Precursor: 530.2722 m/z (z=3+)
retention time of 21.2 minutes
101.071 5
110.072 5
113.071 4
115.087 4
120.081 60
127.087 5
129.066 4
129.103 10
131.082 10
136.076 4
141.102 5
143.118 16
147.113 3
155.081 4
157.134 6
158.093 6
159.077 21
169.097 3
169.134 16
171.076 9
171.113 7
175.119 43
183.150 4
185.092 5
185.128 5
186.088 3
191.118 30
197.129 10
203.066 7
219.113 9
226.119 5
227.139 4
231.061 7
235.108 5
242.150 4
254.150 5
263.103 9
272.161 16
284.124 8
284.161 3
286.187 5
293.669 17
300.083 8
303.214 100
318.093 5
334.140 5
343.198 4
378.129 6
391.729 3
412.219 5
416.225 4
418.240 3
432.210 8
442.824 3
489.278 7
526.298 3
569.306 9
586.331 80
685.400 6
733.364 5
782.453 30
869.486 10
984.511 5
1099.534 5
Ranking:
- TGIAFDDSPVPADKR: 99%
Intensity explained: 87%
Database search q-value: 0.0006
Measured neutral mass: 1587.795 Da
Order not fixed by the main ion series: T1-G2
Ion assignments: 175.119 y1, 303.214 y2, 418.240 y3, 489.278 y4, 586.331 y5, 293.669 y5++, 685.400 y6, 782.453 y7, 391.729 y7++, 869.486 y8, 984.511 y9, 1099.534 y10, 159.077 b2, 272.161 b3, 343.198 b4, 158.093 y1-NH3, 286.187 y2-NH3, 569.306 y5-NH3, 254.150 b3-H2O, 131.082 a2, 141.102 PA-CO internal, 143.118 GI-CO internal, 157.134 IA-CO internal, 169.097 PA internal, 169.134 PV-CO internal, 171.113 GI internal, 185.092 SP internal, 185.128 IA internal, 191.118 AF-CO internal, 197.129 PV internal, 203.066 DS internal, 219.113 AF internal, 231.061 DD internal, 235.108 FD-CO internal, 242.150 GIA internal, 263.103 FD internal, 284.124 PAD internal, 284.161 SPV internal, 300.083 DDS-H2O internal, 318.093 DDS internal, 334.140 AFD internal, 378.129 FDD internal, 412.219 PADK internal, 120.081 Imm-F

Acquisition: Protein cleavage by trypsin. Measurements were performed with Q Exactive as the instrument.